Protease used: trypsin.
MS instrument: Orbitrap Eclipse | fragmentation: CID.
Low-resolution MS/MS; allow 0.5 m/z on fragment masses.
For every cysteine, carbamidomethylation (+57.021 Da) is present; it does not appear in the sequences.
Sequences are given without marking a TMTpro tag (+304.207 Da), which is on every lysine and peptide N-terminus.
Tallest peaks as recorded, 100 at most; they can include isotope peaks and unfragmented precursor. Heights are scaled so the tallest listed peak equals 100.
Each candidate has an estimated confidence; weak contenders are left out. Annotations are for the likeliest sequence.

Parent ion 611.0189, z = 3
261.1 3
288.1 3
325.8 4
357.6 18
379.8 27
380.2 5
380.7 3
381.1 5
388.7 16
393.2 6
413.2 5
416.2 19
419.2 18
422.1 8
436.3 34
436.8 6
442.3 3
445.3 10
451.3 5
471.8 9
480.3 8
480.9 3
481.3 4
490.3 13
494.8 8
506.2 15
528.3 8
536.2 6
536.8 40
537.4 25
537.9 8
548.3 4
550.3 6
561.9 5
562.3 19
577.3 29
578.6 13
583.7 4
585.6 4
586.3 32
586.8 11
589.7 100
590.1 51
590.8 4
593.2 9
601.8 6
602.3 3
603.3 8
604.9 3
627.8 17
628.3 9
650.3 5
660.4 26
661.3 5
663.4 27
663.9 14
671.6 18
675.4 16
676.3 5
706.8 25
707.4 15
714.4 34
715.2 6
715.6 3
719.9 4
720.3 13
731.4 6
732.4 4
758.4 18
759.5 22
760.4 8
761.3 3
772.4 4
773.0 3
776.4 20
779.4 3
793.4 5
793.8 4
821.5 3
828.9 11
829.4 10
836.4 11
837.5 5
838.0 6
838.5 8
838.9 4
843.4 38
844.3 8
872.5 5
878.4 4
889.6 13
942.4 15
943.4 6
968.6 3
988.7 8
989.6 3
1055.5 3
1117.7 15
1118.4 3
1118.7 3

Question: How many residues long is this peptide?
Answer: Residues: 14.

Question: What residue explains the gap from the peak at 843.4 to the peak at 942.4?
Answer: The spacing comes out at 99.0. That corresponds to valine (V), residue mass 99.1.

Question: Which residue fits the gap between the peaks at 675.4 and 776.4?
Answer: The residue matching the gap of 101.0 is threonine (T), residue mass 101.0.

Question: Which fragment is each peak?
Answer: y7+ (843.4), y6+ (714.4), y5+ (577.3), b10++ (663.4), b5+ (776.4), b3+ (562.3), b5-H2O+ (758.4), y6++ (357.6), b9++ (627.8), b4+ (675.4), b8+ (1117.7), y4+ (506.2), y8+ (942.4), b6+ (889.6), y13++ or b11++ (720.3), b13++ (828.9), y8++ (471.8), b7++ (494.8), b7+ (988.7), y7+ M+1 (844.3), y9++ (528.3), y3+ (393.2), y8+ M+1 (943.4), b12++ (793.4), b4+ M+1 (676.3), b7+ M+1 (989.6), y9+ (1055.5)

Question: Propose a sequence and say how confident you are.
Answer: SGLITLVEHALM(ox)AR - high

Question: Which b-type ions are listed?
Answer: b3, b4, b5, b6, b7, b8, b9, b10, b12 and b13.